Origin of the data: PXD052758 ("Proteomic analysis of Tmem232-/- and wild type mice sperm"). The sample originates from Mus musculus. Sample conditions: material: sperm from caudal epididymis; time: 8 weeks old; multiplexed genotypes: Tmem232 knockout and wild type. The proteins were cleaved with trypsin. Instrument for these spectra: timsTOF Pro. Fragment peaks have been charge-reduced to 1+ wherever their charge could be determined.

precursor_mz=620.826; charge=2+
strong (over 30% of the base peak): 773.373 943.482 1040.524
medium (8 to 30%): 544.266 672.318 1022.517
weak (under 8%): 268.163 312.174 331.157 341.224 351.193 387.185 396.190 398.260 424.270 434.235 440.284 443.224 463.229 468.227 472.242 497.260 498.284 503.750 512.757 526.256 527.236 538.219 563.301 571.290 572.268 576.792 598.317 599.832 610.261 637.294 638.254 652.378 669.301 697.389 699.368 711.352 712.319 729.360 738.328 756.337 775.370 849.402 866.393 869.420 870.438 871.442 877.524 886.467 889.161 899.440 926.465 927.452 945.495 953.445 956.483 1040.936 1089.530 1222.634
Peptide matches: {"VTPGLTQTMHR": "99%"}
Modified residues: none
Backbone bonds with an ion: 9 of 10
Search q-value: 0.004
From protein: Sperm microtubule inner protein 6 (SPMIP6, Q2MH31)
Position in protein: 43-53
Cleavage: one end was not made by the enzyme
What each peak is:
ion	m/z
y_2+	312.174
y_6++	387.185
y_3+	443.224
y_8-H2O++	463.229
y_8++	472.242
y_4-H2O+	526.256
y_4-NH3+	527.236
y_4+	544.266
y_10++	571.290
int PGLTQT	598.317
y_5+	672.318
b_7+	697.389
y_6-NH3+	756.337
y_6+	773.373
y_7-NH3+	869.420
y_7+	886.467
y_8-NH3+	926.465
y_8+	943.482
y_9-H2O+	1022.517
y_9+	1040.524